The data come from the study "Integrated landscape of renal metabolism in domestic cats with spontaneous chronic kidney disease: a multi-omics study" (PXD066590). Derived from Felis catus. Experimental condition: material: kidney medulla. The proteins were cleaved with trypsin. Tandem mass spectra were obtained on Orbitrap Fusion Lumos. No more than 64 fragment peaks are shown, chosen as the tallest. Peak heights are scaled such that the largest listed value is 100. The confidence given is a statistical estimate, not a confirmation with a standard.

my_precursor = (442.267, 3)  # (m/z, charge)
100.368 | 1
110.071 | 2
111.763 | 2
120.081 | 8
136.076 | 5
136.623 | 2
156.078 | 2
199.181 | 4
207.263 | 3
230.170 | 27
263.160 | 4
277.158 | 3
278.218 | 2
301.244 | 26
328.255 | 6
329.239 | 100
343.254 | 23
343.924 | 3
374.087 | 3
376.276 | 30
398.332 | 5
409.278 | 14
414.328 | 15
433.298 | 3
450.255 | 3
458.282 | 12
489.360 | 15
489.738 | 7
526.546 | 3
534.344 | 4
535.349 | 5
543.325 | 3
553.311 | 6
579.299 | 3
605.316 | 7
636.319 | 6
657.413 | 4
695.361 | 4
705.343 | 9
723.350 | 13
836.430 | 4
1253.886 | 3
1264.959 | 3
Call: [TMT6plex]-GYEGSLIK[TMT6plex]
Conf.: 99%
Other contenders: none
Monoisotopic mass: 1323.7804 Da | Bonds covered: 6 of 7 | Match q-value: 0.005 | Order taken from the database: G1-Y2
Marked peaks: y1 376.276, y2 489.360, b2 450.255, b3 579.299, b4 636.319, b5 723.350, b6 836.430, b5-18 705.343, a5 695.361, imm Y 136.076, cleaved tag 230.170